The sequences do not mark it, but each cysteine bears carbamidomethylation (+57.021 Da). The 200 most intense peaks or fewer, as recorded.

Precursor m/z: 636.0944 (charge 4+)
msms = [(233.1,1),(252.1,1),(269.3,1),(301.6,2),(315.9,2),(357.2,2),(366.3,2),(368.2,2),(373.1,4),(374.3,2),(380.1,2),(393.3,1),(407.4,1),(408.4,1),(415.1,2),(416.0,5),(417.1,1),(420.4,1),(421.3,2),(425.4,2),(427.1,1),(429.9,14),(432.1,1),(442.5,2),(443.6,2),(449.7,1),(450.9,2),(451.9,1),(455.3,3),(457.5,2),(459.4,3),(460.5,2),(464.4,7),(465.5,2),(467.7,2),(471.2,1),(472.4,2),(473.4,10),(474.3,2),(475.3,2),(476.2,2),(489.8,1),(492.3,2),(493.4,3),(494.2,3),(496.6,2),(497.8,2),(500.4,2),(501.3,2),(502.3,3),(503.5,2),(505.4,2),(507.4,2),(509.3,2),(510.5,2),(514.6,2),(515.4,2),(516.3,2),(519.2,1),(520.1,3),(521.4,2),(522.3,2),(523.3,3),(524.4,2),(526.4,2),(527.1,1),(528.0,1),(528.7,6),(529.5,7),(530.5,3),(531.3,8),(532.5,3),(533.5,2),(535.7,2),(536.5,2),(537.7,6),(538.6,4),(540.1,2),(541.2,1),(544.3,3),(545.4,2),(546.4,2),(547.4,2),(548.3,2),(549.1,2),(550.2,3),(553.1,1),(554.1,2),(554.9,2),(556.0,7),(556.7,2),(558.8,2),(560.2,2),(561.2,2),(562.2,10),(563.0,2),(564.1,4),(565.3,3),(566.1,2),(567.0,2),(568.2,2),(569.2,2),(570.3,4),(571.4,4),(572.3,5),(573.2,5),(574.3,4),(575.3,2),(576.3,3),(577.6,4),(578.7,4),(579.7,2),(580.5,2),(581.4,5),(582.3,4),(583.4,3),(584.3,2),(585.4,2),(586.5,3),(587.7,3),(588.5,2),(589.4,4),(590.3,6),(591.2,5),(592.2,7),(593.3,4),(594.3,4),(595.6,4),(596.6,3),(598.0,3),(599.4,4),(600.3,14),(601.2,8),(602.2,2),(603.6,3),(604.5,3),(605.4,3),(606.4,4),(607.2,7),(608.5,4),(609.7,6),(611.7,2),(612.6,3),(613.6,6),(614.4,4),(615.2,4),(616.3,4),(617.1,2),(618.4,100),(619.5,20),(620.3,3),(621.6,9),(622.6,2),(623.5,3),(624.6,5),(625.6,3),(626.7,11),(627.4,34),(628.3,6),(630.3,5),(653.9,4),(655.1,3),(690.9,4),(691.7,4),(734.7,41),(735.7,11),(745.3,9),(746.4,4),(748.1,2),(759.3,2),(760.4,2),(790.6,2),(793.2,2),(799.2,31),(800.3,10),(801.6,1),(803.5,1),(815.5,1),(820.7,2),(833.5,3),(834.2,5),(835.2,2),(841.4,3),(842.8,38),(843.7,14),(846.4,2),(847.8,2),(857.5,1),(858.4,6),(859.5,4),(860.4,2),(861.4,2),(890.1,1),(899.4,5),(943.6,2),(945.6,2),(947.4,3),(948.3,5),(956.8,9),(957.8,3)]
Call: CRDVVDLSESLPLAEELNLLKK, 99%
PTMs: only the fixed ones
Chemical formula: C110H189N29O37S
Theoretical neutral mass: 2540.3520 Da
Mass error: -1.4 ppm
Taxon: Homo sapiens
Order not fixed by the main ion series: C1-V4, S10-K22
Fragment ions:
- y13^2, 734.7
- y15^2 or b15^2, 842.8
- y14^2, 799.2
- b7^2, 429.9
- b8^2, 473.4
- y15^3, 562.2
- y17^2, 956.8
- b6, 745.3
- b4, 531.3
- b7, 858.4
- b5, 630.3
- b6 iso1, 746.4
- b7 iso1, 859.5

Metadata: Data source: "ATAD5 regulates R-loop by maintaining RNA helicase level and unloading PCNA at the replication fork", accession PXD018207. Sample species: Homo sapiens. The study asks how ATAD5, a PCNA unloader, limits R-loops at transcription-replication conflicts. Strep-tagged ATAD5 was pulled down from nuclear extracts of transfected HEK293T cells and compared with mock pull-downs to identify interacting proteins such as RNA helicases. Conditions of this sample: strain: HEK293T; material: nuclear extract; treatment: bait Strep-tagII-ATAD5; extract: Strep-Tactin pull-down. The sample was digested using trypsin. The instrument was Orbitrap Fusion Lumos, and the fragmentation method was CID. Fragment tolerance: 0.5 m/z.